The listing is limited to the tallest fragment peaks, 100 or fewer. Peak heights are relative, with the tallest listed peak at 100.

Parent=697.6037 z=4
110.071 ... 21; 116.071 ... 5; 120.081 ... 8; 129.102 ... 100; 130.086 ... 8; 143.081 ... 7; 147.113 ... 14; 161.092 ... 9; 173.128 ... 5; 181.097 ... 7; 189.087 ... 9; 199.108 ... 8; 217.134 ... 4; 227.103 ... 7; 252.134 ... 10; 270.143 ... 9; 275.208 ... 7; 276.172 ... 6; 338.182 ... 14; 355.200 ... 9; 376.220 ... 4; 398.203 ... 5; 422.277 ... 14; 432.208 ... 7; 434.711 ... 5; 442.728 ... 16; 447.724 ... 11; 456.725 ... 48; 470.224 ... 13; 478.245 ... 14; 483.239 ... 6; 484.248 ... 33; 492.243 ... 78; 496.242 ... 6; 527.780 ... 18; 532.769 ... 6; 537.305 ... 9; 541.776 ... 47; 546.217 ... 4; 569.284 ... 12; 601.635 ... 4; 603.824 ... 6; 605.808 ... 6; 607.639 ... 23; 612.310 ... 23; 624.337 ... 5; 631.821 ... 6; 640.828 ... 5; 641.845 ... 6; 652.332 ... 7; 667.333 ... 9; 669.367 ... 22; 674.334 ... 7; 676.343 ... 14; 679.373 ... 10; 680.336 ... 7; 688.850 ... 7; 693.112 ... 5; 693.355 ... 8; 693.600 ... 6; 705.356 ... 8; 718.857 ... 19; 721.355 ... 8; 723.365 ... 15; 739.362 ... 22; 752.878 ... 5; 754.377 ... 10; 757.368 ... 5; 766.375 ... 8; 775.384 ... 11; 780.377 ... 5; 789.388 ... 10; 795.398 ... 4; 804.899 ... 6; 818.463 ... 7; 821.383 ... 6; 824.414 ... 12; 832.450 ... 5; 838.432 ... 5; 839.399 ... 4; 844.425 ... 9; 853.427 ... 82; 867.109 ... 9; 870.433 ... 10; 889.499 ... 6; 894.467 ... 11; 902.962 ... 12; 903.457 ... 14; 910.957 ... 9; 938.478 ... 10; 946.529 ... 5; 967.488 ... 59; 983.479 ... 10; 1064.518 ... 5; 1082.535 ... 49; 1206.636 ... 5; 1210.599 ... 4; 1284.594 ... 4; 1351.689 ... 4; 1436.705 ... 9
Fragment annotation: {"110.07": "H immonium", "120.08": "F immonium", "129.10": "y1-18", "130.09": "y1-17", "147.11": "y1", "161.09": "a2", "181.10": "internal PT-18", "189.09": "b2", "199.11": "internal PT", "227.10": "internal PE", "252.13": "internal PTA-18", "270.14": "internal PTA", "275.21": "y2", "276.17": "internal FK", "355.20": "internal PEK", "422.28": "y3", "432.21": "b4", "447.72": "b8-18^2", "456.73": "b8^2", "470.22": "internal PEKD", "483.24": "b9-18^2", "484.25": "y8^2", "492.24": "b9^2", "496.24": "internal PTAPE", "532.77": "b10-18^2", "537.31": "y4", "541.78": "b10^2", "546.22": "internal PFADD", "569.28": "y15^3", "605.81": "y10^2", "607.64": "b17^3", "624.34": "internal PTAPEK", "631.82": "b12-18^2", "640.83": "b12^2", "652.33": "y5", "667.33": "b13-18^2", "674.33": "b6", "676.34": "b13^2", "705.36": "y19^3", "718.86": "y12^2", "723.37": "y6", "754.38": "y13^2", "757.37": "b7-18", "775.38": "b7", "789.39": "b15^2", "804.90": "y14^2", "824.41": "y22^3", "867.11": "y23^3", "870.43": "y7", "902.96": "y16^2", "903.46": "y16^2 M+1", "910.96": "b17^2", "938.48": "y17^2", "967.49": "y8", "983.48": "b9", "1082.54": "b10", "1210.60": "y10", "1351.69": "b13", "1436.71": "y12"}
Top candidate: STKDIETHAVPTAPEKDPFADDFKK 99%
Modified residues: none
Molecular formula: C124H191N31O42
Precursor mass error: +3.4 ppm
Explained intensity: 69%
Cleavages seen: 20 of 24
Species: Akkermansia muciniphila
Observed mass: 2786.386 Da
Order taken from the database: S1-T2, I5-E6, P14-E15, K16-D17

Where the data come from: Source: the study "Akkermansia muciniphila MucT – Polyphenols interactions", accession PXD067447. The sample was obtained from Akkermansia muciniphila ATCC BAA-835. Sample details: strain: MucT (ATCC BAA-835); material: cells; medium: basal medium; treatment: vehicle control; time: 21 h. The protein sample was treated with trypsin for digestion. Recorded with HCD fragmentation (instrument: Orbitrap Exploris 480).